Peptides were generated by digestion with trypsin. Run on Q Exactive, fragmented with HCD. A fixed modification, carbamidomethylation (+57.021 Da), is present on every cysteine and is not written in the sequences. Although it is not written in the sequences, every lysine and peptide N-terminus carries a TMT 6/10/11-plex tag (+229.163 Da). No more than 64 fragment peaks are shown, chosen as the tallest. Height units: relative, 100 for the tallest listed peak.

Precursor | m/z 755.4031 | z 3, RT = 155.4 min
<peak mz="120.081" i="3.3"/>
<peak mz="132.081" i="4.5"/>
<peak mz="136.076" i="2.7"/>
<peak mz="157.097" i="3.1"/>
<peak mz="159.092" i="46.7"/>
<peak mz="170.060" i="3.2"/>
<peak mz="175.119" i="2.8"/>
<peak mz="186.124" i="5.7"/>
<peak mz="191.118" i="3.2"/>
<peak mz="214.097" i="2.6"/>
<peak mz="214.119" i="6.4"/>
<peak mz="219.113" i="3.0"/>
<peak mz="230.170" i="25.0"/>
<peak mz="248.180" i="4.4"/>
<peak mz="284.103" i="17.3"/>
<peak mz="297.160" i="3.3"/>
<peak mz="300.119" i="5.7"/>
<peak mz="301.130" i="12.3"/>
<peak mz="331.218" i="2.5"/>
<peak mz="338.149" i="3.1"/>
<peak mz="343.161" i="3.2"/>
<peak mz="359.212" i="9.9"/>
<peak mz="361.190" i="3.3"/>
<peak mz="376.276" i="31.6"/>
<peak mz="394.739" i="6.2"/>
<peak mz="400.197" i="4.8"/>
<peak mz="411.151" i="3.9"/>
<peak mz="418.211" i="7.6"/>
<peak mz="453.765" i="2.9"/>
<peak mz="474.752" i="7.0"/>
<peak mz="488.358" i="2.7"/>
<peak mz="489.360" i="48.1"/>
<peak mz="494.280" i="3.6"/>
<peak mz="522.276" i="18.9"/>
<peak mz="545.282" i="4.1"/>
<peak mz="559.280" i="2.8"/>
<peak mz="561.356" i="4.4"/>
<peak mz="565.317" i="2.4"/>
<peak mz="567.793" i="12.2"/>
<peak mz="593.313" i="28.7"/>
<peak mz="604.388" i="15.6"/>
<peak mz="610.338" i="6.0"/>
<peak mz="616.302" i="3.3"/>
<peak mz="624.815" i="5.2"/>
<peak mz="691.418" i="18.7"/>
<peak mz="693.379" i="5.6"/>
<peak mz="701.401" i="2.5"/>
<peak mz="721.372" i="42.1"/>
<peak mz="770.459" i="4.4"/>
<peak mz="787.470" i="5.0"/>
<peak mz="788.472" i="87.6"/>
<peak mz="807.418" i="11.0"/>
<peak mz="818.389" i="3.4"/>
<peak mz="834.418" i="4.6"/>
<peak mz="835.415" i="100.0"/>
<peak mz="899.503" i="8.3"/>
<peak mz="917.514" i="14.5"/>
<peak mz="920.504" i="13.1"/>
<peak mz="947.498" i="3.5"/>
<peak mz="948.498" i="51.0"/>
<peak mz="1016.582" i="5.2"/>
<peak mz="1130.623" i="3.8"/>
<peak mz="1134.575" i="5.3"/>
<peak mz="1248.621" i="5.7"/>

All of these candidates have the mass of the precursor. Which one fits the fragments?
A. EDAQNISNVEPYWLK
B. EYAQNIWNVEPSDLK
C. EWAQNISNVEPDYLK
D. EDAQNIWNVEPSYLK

The answer is EYAQNIWNVEPSDLK, option B. Looking at matched b and y ions, we get 4 for A, 17 for B, 4 for C and 4 for D.

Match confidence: confident
Peak annotations:
136.08: immonium Y
159.09: immonium W
186.12: int(NV-CO)
214.12: int(NV)
230.17: whole tag
300.12: int(PSD)
301.13: int(WN)
331.22: a1
343.16: int(NVE)
359.21: b1
376.28: y1
394.74: y5^2+
400.20: int(WNV)
489.36: y2
494.28: a2
522.28: b2
565.32: a3
593.31: b3
604.39: y3
691.42: y4
693.38: a4
721.37: b4
770.46: y5-H2O
788.47: y5
807.42: a5
818.39: b5-NH3
835.42: b5
899.50: y6-H2O
917.51: y6
920.50: a6
948.50: b6
1016.58: y7
1130.62: y8
1134.58: b7
1248.62: b8